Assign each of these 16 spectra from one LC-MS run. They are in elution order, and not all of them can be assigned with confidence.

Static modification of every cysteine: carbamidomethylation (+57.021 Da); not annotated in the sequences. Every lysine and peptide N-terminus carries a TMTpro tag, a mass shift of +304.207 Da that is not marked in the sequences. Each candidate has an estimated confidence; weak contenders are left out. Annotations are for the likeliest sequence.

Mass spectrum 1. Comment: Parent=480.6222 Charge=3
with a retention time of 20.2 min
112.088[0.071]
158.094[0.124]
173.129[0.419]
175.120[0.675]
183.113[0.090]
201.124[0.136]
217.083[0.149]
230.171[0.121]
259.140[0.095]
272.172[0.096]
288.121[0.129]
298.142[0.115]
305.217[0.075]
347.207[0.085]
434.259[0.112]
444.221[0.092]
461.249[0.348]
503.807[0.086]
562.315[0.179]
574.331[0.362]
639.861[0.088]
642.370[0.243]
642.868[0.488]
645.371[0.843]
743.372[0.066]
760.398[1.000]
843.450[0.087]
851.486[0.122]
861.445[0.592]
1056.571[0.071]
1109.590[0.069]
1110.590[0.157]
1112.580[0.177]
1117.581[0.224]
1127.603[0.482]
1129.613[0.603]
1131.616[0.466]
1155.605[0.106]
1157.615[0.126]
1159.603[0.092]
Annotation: y1+ at 175.120, y7++ at 503.807, b1+ at 434.259, b3+ at 562.315, y1-NH3+ at 158.094, Imm-R-NH3 at 112.088, cleaved tag at 305.217
Ranked matches: {"EAGVGKDR": 0.85, "anything else": 0.15}

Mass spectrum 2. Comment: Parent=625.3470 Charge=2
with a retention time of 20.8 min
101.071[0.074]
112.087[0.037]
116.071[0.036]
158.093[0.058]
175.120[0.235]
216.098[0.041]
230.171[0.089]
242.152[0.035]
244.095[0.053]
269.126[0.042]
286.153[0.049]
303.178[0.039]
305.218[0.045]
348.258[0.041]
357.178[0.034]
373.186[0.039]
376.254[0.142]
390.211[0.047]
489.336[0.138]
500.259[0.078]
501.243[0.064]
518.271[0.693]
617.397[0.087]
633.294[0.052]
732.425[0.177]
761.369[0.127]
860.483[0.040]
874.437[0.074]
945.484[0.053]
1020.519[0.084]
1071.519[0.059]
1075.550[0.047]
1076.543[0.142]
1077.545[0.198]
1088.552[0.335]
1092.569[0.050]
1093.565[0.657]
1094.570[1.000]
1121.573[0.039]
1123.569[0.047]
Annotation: y1+ at 175.120, y2+ at 303.178, y3+ at 390.211, y4+ at 518.271, y5+ at 633.294, y7+ at 874.437, b1+ at 376.254, b2+ at 489.336, b3+ at 617.397, b4+ at 732.425, b5+ at 860.483, y1-NH3+ at 158.093, y2-NH3+ at 286.153, y3-NH3+ at 373.186, y4-H2O+ at 500.259, y4-NH3+ at 501.243, a1+ at 348.258, internal QS at 216.098, internal LQ at 242.152, internal QD at 244.095, internal LQD at 357.178, Imm-Q at 101.071, Imm-R-NH3 at 112.087, cleaved tag at 305.218
Ranked matches: {"ALQDQSQR": 0.99}

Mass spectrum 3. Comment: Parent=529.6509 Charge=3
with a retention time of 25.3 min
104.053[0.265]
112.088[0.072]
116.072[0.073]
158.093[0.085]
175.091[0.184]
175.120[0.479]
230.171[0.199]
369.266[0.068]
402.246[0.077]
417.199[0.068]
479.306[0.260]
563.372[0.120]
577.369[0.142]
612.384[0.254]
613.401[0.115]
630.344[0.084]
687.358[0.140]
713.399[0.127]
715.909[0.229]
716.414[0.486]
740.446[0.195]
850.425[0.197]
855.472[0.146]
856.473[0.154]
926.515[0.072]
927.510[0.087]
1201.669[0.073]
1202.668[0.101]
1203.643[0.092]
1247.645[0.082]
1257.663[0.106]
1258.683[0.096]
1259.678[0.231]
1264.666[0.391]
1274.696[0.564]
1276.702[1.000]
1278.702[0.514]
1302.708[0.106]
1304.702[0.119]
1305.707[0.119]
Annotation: y1+ at 175.120, y5+ at 630.344, y6+ at 687.358, y7+ at 850.425, b1++ at 369.266, b3++ at 479.306, b5++ at 577.369, y1-NH3+ at 158.093, y3-NH3+ at 417.199, Imm-M at 104.053, Imm-R-NH3 at 112.088
Ranked matches: {"KYGPVMQR": 0.99}

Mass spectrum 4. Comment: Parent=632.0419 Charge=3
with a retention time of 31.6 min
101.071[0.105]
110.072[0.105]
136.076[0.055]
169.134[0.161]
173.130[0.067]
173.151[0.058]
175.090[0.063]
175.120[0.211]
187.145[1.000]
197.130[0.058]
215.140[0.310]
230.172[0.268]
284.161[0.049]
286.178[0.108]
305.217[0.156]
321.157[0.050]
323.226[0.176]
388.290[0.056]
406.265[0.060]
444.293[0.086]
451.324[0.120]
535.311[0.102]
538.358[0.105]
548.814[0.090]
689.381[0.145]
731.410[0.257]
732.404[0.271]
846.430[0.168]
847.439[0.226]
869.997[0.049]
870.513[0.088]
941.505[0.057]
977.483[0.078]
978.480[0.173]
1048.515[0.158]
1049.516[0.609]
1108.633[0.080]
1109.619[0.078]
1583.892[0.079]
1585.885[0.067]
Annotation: y1+ at 451.324, y2+ at 538.358, b4++ at 548.814, a1+ at 406.265, cleaved tag at 305.217
Ranked matches: {"EKDDFISK": 0.90}

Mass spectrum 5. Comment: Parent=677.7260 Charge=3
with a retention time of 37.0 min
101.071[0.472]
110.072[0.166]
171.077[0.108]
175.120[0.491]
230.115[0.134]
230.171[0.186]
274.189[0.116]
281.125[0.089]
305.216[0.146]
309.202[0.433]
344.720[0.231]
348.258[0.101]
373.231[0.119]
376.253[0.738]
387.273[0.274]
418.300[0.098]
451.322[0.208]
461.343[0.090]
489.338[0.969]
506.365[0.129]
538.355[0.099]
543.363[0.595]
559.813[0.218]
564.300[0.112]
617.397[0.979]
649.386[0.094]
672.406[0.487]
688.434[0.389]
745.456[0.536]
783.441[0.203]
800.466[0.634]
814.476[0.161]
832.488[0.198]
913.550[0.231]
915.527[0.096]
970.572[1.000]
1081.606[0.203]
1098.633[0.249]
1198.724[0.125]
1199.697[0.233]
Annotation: y1+ at 451.322, b1+ at 376.253, b2+ at 489.338, b4+ at 617.397, a1+ at 348.258, a2+ at 461.343, cleaved tag at 305.216
Ranked matches: {"ALAGGPM(+15.99)ISIYDAK": 0.90}

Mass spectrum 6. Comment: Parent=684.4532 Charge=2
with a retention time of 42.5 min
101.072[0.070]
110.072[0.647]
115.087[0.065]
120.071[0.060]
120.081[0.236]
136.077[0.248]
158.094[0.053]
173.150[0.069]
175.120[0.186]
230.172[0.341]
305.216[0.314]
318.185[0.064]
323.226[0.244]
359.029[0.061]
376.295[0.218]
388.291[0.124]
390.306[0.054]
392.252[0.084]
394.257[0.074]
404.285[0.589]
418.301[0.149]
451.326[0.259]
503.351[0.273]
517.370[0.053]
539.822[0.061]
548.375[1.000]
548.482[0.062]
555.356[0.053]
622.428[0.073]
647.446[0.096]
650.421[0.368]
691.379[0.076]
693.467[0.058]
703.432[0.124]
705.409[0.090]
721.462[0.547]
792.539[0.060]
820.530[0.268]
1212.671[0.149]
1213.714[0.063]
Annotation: y1+ at 451.326, y2+ at 548.375, y3+ at 647.446, b1+ at 404.285, b2+ at 503.351, b3+ at 650.421, b4+ at 721.462, b5+ at 820.530, a1+ at 376.295, a3+ at 622.428, a4+ at 693.467, a5+ at 792.539, internal VFA at 318.185, Imm-F at 120.081, cleaved tag at 305.216
Ranked matches: {"VVFAVPK": 0.99}

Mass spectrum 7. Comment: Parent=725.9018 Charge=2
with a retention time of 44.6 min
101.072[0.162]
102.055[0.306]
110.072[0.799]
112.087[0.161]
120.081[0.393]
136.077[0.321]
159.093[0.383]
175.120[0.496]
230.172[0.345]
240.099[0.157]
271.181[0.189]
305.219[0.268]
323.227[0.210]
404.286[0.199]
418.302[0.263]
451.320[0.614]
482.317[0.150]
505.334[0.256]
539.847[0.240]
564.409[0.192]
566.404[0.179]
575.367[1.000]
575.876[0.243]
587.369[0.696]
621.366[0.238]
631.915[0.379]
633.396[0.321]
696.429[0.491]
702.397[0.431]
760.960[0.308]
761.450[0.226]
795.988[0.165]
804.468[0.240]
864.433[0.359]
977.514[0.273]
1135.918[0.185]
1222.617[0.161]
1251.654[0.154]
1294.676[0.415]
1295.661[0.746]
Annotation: y1+ at 175.120, y4+ at 587.369, y5+ at 702.397, b1+ at 404.286, b2+ at 505.334, b5+ at 864.433, b6+ at 977.514, y2-NH3+ at 271.181, Imm-E at 102.055, Imm-R-NH3 at 112.087, Imm-W at 159.093, cleaved tag at 305.219
Ranked matches: {"VTEDDLWIR": 0.99}

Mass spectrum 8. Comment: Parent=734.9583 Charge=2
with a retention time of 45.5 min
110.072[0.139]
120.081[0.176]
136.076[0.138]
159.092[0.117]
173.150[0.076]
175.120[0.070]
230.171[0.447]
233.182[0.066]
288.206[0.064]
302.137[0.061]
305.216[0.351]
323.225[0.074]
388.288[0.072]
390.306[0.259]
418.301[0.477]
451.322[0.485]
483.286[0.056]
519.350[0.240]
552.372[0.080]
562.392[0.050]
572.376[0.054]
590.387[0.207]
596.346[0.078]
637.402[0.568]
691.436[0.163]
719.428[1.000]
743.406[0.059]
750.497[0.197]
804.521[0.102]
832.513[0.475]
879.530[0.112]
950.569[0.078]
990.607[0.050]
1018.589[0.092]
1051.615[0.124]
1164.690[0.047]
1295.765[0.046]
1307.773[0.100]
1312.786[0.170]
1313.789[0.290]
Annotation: y1+ at 451.322, y2+ at 637.402, y4+ at 879.530, y5+ at 950.569, y6+ at 1051.615, b1+ at 418.301, b2+ at 519.350, b3+ at 590.387, b4+ at 719.428, b5+ at 832.513, b6+ at 1018.589, b3-H2O+ at 572.376, a1+ at 390.306, a3+ at 562.392, a4+ at 691.436, a5+ at 804.521, internal TAE at 302.137, Imm-W at 159.092, cleaved tag at 305.216
Ranked matches: {"LTAEIWK": 0.99}

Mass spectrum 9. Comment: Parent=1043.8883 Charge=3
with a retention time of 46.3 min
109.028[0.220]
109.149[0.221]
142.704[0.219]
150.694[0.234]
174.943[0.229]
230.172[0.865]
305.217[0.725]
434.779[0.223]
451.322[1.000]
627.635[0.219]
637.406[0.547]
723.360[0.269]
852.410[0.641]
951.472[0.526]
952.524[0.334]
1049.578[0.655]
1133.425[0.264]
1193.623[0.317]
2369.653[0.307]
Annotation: y1+ at 451.322, y2+ at 637.406, y4+ at 952.524, y5+ at 1049.578, b4+ at 723.360, b5+ at 852.410, b6+ at 951.472, b8+ at 1193.623, cleaved tag at 305.217
Ranked matches: {"GETMEVIEKPENDPEWWK": 0.90}

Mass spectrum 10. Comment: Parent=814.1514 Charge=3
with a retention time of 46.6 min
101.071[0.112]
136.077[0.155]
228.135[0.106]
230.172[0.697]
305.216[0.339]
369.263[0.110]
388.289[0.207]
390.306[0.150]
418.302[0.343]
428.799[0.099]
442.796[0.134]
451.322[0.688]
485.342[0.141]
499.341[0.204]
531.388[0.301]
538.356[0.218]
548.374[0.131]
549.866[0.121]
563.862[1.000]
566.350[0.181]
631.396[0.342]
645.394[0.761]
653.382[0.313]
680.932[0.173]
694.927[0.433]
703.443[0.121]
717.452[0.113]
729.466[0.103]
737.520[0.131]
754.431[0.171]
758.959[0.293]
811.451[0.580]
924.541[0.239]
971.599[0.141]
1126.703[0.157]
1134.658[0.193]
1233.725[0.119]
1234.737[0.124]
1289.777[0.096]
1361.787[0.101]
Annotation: y1+ at 451.322, y2+ at 566.350, y3+ at 653.382, y4+ at 754.431, y5+ at 811.451, y6+ at 924.541, b1+ at 737.520, b1++ at 369.263, b2++ at 442.796, b3++ at 499.341, b4++ at 563.862, b5+ at 1289.777, b5++ at 645.394, b6++ at 694.927, b7++ at 758.959, internal VQ at 228.135, Imm-Q at 101.071, Imm-Y at 136.077, cleaved tag at 305.216
Ranked matches: {"KFLEYVQLGTSDK": 0.99}

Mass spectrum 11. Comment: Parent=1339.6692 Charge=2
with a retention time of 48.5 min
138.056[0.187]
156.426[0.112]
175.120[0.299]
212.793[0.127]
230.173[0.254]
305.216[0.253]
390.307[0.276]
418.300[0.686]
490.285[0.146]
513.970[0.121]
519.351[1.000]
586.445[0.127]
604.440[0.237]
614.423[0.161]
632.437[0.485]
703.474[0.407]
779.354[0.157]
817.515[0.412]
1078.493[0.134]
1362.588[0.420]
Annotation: y1+ at 175.120, y4+ at 490.285, y6+ at 779.354, y11+ at 1362.588, b1+ at 418.300, b2+ at 519.351, b3+ at 632.437, b4+ at 703.474, b5+ at 817.515, b3-H2O+ at 614.423, a1+ at 390.307, a3+ at 604.440, cleaved tag at 305.216
Ranked matches: {"LTIANPTVSDAGYYECEAMLR": 0.90}

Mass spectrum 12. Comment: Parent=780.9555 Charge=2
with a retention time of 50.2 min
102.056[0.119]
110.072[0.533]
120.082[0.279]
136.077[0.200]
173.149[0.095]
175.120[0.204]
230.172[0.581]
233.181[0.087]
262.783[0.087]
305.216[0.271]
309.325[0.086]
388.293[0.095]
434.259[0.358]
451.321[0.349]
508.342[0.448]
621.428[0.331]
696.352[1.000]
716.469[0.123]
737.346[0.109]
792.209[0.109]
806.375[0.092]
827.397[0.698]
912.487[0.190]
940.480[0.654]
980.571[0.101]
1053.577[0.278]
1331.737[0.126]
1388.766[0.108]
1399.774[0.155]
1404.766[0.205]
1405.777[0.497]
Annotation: y1+ at 451.321, y2+ at 508.342, y3+ at 621.428, y6+ at 980.571, b1+ at 434.259, b3+ at 696.352, b4+ at 827.397, b5+ at 940.480, a5+ at 912.487, Imm-E at 102.056, Imm-F at 120.082, cleaved tag at 305.216
Ranked matches: {"EFDMILGK": 0.99}

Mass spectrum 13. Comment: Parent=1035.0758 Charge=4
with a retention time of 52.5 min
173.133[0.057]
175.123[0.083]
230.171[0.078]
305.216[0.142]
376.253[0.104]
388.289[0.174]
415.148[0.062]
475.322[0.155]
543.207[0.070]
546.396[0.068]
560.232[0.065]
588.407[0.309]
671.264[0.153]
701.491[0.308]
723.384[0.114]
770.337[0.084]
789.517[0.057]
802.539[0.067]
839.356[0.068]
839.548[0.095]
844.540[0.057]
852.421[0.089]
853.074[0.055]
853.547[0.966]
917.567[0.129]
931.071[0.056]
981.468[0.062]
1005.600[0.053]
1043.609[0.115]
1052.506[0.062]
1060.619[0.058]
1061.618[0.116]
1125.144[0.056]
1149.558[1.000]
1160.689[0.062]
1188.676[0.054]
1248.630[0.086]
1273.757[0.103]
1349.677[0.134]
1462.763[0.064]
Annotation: y7+ at 723.384, y8+ at 852.421, y9+ at 981.468, y10+ at 1052.506, y11+ at 1149.558, y12+ at 1248.630, y13+ at 1349.677, y14+ at 1462.763, b1+ at 376.253, b2+ at 475.322, b3+ at 588.407, b4+ at 701.491, b5+ at 802.539, b6+ at 917.567, b8+ at 1061.618, b9+ at 1160.689, b11++ at 853.547, b15++ at 1060.619, b17++ at 1188.676, b8-H2O+ at 1043.609, b11-H2O++ at 844.540, internal PDSD at 415.148, internal PDSDQ at 543.207, internal LK at 546.396, internal PDSDQQ at 671.264, cleaved tag at 305.216
Ranked matches: {"AVLITDGSVLKPDSDQQVSILTVPAEESGSFAVR": 0.99}

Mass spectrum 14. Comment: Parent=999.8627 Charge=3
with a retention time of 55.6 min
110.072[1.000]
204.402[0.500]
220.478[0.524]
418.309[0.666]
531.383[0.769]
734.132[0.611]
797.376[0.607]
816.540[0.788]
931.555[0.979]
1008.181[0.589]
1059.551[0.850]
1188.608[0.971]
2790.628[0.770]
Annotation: y10+ at 1059.551, y11+ at 1188.608, b1+ at 418.309, b2+ at 531.383, b4+ at 816.540, b5+ at 931.555, Imm-H at 110.072
Ranked matches: {"ILWVDENNLTAHVEAGITGQDLER": 0.60, "anything else": 0.40}

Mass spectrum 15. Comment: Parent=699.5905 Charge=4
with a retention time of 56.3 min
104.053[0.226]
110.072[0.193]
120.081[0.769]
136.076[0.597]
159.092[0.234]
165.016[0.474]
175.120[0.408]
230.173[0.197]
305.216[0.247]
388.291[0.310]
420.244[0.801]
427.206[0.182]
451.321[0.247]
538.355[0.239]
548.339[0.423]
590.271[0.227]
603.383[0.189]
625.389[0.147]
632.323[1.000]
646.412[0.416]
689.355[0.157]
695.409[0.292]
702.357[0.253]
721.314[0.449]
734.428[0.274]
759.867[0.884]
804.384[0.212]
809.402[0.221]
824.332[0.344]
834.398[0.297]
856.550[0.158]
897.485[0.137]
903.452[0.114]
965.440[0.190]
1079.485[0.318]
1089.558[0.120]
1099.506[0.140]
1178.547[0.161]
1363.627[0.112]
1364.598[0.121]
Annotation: y1+ at 175.120, y3+ at 427.206, y4+ at 590.271, y5+ at 721.314, y6+ at 834.398, y7+ at 965.440, y8+ at 1079.485, y9+ at 1178.547, b1+ at 420.244, b3+ at 632.323, b8++ at 809.402, internal KD at 548.339, internal FKD at 695.409, Imm-M at 104.053, Imm-H at 110.072, Imm-F at 120.081, Imm-Y at 136.076, cleaved tag at 305.216
Ranked matches: {"DPDCFKDMVNMLMYHDR": 0.99}
Probably mixed in: VQAMYIWVDGTGEGLR, 3+, precursor 700.37. Ions: b3+ at 603.383, b4+ at 734.428, y8+ at 804.384, b5+ at 897.485, y9+ at 903.452

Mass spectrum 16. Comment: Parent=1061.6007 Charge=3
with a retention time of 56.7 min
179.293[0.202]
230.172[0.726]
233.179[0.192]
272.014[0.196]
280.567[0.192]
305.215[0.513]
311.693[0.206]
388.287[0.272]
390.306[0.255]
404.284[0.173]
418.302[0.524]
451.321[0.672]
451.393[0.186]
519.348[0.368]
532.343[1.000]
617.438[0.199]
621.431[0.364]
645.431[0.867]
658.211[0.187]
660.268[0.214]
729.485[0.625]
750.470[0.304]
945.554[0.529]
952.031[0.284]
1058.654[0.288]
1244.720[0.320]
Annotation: y1+ at 451.321, y3+ at 621.431, y4+ at 750.470, b1+ at 418.302, b2+ at 532.343, b3+ at 645.431, b5+ at 945.554, b6+ at 1058.654, b8+ at 1244.720, a1+ at 390.306, a3+ at 617.438, cleaved tag at 305.215
Ranked matches: {"LNIWNIADIAEKQEADEGLK": 0.90}

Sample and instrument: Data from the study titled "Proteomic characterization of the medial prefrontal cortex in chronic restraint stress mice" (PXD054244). The sample was obtained from Mus musculus. Sample details: material: medial prefrontal cortex. Proteolysis was carried out with trypsin. For these measurements the instrument was Orbitrap Fusion Lumos.